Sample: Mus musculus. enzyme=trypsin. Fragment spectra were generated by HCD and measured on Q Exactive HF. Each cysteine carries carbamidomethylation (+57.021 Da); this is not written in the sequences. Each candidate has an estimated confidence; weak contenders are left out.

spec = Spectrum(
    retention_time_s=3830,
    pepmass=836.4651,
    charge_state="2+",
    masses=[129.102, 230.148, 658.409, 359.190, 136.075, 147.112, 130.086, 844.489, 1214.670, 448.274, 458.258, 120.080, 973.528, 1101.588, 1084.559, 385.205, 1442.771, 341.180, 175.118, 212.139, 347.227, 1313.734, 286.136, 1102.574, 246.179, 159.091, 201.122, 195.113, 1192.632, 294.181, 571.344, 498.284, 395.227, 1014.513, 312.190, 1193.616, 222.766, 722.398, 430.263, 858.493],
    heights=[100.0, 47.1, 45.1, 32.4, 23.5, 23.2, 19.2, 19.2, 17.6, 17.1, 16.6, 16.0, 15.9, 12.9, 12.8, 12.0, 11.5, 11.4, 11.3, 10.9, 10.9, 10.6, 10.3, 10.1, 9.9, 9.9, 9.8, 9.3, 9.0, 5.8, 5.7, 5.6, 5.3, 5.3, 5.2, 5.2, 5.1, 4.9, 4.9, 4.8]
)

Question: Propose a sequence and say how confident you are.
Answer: TKEVLQEWPLTTVK, probability 99%

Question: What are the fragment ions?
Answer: 129.10 = y1-H2O, 130.09 = y1-NH3, 147.11 = y1, 159.09 = W immonium, 201.12 = internal TV, 212.14 = b2-H2O, 230.15 = b2, 246.18 = y2, 294.18 = internal PLT-H2O, 312.19 = internal PLT, 341.18 = b3-H2O, 347.23 = y3, 359.19 = b3, 430.26 = y4-H2O, 448.27 = y4, 458.26 = b4, 571.34 = b5, 658.41 = y6, 844.49 = y7, 973.53 = y8, 1014.51 = b8, 1084.56 = y9-NH3, 1101.59 = y9, 1214.67 = y10, 1313.73 = y11, 1442.77 = y12

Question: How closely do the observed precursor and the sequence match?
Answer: The expected m/z is 836.4694, making the error -5.2 ppm.

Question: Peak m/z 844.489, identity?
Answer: You are looking at y7 at m/z 844.489, which corresponds to the last 7 residues (WPLTTVK), charge 1+.

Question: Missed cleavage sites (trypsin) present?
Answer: 1, on the C-terminal side of K2.

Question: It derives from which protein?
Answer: Talin-2 (Tln2, Q71LX4), residues 347 to 360.